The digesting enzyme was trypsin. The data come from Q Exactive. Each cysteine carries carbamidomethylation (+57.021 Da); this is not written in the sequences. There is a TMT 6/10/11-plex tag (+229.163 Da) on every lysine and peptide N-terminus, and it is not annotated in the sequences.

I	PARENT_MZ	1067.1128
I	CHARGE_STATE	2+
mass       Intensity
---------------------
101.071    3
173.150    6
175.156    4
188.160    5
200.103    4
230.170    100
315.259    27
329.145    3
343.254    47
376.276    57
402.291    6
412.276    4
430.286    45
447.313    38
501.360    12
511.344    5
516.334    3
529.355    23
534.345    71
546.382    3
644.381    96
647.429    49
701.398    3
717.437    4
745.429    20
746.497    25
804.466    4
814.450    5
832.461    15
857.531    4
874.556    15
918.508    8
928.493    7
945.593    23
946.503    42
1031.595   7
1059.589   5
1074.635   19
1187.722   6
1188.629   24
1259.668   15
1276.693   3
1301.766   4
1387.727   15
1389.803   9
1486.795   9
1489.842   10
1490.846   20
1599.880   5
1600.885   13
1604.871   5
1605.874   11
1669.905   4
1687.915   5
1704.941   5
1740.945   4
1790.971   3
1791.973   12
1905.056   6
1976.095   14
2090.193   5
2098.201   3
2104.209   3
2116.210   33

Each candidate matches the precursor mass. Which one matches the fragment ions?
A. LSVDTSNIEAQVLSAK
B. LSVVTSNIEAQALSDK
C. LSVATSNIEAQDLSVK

Final answer: A, LSVDTSNIEAQVLSAK. b and y ions matched in the spectrum: 26 for A, 6 for B and 6 for C.

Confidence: 0.99
Ion assignments: 230.170 (intact tag), 644.381 (b4+), 534.345 (y3+), 376.276 (y1+), 647.429 (y4+), 343.254 (b1+), 430.286 (b2+), 946.503 (b7+), 447.313 (y2+), 315.259 (a1+), 746.497 (y5+), 1188.629 (b9+), 945.593 (y7+), 529.355 (b3+), 745.429 (b5+), 1074.635 (y8+), 1387.727 (b11+), 874.556 (y6+), 832.461 (b6+), 1259.668 (b10+), 501.360 (a3+), 1489.842 (y12+), 1486.795 (b12+), 918.508 (a7+), 1031.595 (a8+), 928.493 (b7-H2O+), 402.291 (a2+), 1187.722 (y9+), 511.344 (b3-H2O+), 1059.589 (b8+), 1604.871 (y13+), 1599.880 (b13+), 814.450 (b6-H2O+), 1301.766 (y10+), 857.531 (y6-NH3+), 200.103 (internal AQ), 804.466 (a6+), 412.276 (b2-H2O+), 717.437 (a5+), 329.145 (internal EAQ), 101.071 (Imm-Q), 516.334 (y3-H2O+), 1790.971 (y15+)